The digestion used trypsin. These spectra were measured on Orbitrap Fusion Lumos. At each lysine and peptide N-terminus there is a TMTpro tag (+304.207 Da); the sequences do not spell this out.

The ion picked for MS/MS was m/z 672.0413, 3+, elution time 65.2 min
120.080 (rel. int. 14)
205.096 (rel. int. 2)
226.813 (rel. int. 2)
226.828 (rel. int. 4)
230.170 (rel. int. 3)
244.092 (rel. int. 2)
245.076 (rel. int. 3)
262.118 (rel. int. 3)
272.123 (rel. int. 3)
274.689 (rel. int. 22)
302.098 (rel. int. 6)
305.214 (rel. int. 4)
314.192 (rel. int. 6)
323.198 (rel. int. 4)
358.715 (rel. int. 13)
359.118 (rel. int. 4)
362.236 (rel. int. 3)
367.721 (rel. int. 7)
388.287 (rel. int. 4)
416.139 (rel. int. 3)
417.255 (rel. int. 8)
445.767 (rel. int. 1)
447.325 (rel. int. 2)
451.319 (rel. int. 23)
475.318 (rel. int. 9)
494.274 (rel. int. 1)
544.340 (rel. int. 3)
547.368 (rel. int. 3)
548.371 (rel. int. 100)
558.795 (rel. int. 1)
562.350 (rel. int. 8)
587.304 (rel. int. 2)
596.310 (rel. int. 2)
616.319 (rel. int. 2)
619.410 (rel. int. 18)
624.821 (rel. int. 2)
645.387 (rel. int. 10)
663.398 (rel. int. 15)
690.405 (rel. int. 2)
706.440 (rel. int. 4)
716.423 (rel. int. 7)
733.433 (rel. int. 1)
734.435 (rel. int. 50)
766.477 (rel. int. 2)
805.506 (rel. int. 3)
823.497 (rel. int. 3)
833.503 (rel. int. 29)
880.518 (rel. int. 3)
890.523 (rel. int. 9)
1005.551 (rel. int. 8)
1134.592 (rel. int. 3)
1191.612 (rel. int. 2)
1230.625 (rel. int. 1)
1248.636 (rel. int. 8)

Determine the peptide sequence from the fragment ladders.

The 3+ precursor ion, m/z 672.0413, has neutral mass 2013.102 Da.

y ladder from the C-terminus, baseline water + proton = 19.018:
y1 451.319: +432.301 = K(+304.21)
y2 548.371: +97.052 = P
y3 619.410: +71.039 = A
y4 766.477: +147.067 = F
y5 823.497: +57.020 = G
y6 880.518: +57.021 = G
Interval from the last y ion to the full peptide (MH+): 1133.59 = a gap that this step does not resolve

b ladder, starting at 1.007 for a proton, read from the N-terminus:
b1 362.236: +361.229 = G with the terminal +304.21
b2 475.318: +113.082 = L/I
b3 562.350: +87.032 = S
b4 663.398: +101.048 = T
b5 734.435: +71.037 = A
b6 833.503: +99.068 = V
b7 890.523: +57.020 = G
b8 1005.551: +115.028 = D
b9 1134.592: +129.041 = E
b10 1191.612: +57.020 = G
b11 1248.636: +57.024 = G

The peptide assignment is GLSTAVGDEGGFAPK, for which the calculated mass is 2013.103 Da. Note that the steps do not separate L from I.

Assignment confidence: confident
Interpreted peaks: {"imm F": 120.080, "internal GF": 205.096, "internal EGG": 244.092, "internal DE": 245.076, "internal GGF": 262.118, "internal VGD": 272.123, "y2^2": 274.689, "internal GDE": 302.098, "cleaved tag": 305.214, "internal GDEG": 359.118, "b1": 362.236, "a2": 447.325, "y1": 451.319, "b2": 475.318, "b3-H2O": 544.340, "y2": 548.371, "b3": 562.350, "y3": 619.410, "b4-H2O": 645.387, "b4": 663.398, "a5": 706.440, "b5-H2O": 716.423, "b5": 734.435, "y4": 766.477, "a6": 805.506, "y5": 823.497, "b6": 833.503, "y6": 880.518, "b7": 890.523, "b8": 1005.551, "b9": 1134.592, "b10": 1191.612, "b11-H2O": 1230.625, "b11": 1248.636}